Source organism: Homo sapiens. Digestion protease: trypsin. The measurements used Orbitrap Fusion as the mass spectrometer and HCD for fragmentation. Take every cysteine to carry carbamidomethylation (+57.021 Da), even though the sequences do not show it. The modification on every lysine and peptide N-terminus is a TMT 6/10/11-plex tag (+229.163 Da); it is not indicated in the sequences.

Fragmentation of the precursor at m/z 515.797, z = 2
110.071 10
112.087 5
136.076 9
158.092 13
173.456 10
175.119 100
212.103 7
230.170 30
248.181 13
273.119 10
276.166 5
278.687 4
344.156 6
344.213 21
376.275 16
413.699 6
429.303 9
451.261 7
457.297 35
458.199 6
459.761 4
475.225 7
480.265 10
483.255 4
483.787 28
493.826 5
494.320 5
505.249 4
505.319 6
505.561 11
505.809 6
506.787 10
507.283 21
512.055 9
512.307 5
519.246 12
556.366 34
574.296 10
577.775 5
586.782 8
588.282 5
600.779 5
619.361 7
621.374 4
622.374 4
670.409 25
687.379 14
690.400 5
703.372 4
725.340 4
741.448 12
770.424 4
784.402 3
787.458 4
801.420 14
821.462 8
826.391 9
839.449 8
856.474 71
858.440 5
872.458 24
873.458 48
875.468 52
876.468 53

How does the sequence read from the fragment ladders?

With m/z 515.797 and charge 2+, the precursor has a neutral mass of 1029.579 Da.

y ions: C-terminus first, starting mass water plus a proton (19.018):
y1 175.119: +156.101 = R
y ion 475.225: +300.106 = a gap (could be H + Y, or N + W, in either order)
y ion 574.296: +99.071 = V
y ion 687.379: +113.083 = L/I
The gap from the last y ion to the whole peptide (MH+) is 343.21, which corresponds to N with the terminal +229.16

b-ion series, N-terminus onward, starting at 1.007 (a proton):
b1 344.213: +343.206 = N with the terminal +229.16
b2 457.297: +113.084 = L/I
b3 556.366: +99.069 = V
b4 670.409: +114.043 = N
b5 741.448: +71.039 = A
b6 856.474: +115.026 = D
From the last b ion to the whole peptide (MH+, less water): 156.10 = R

The spectrum is assigned to NLVNADR, calculated mass 1029.577 Da. The masses do not tell L from I, so that choice is not read from the ladders.

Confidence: high
Ions assigned:
112.087: imm R-NH3
158.092: y1-NH3
175.119: y1
230.170: whole tag
273.119: y2-NH3
344.156: y3-NH3
344.213: b1
429.303: a2
457.297: b2
458.199: y4-NH3
475.225: y4
506.787: parent-H2O++
507.283: parent-NH3++
556.366: b3
574.296: y5
670.409: b4
687.379: y6
741.448: b5
839.449: b6-NH3
856.474: b6